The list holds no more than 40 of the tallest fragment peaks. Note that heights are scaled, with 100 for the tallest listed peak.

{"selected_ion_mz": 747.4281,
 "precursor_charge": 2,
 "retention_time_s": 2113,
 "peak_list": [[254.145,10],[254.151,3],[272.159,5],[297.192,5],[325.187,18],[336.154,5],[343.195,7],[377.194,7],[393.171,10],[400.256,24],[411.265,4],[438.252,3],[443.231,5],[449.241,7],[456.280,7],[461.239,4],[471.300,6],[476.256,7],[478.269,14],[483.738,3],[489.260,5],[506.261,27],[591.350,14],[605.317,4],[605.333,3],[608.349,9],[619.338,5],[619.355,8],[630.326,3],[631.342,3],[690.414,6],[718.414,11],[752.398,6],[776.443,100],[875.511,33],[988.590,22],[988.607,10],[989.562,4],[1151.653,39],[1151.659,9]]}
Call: GITAYLVPAHAPGVK
Probability: 0.99
Other possibilities: none
Modifications: none
Molecular formula: C70H112N18O18
Monoisotopic mass: 1492.8402 Da
Explained intensity: 70%
Protein match: Acyl-CoA dehydrogenase (CCNA_03567, A0A0H3CCJ4)
Taxon: Caulobacter vibrioides
Neutral mass: 1492.842 Da
Order not shown by the fragments: G1-T3, P8-A9, P12-K15
Fragment assignments:
y8: 776.443
y9: 875.511
b5: 506.261
y4: 400.256
y10: 988.590
b4-H2O: 325.187
a5: 478.269
a6: 591.350
b7: 718.414
y11: 1151.659
y6: 608.349
internal PAHA: 377.194
b4: 343.195
internal ITAY: 449.241
a7: 690.414
y5: 471.300
b3: 272.159
internal TAY: 336.154
b6: 619.338
y9 2+: 438.252
b3-H2O: 254.151

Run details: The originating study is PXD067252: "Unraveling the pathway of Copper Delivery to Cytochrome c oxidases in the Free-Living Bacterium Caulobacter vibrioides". Species of origin: Caulobacter vibrioides NA1000. Conditions of this sample: strain: NA1000; material: whole cells. The proteins had been digested by trypsin. The experiment used timsTOF Pro as its mass spectrometer.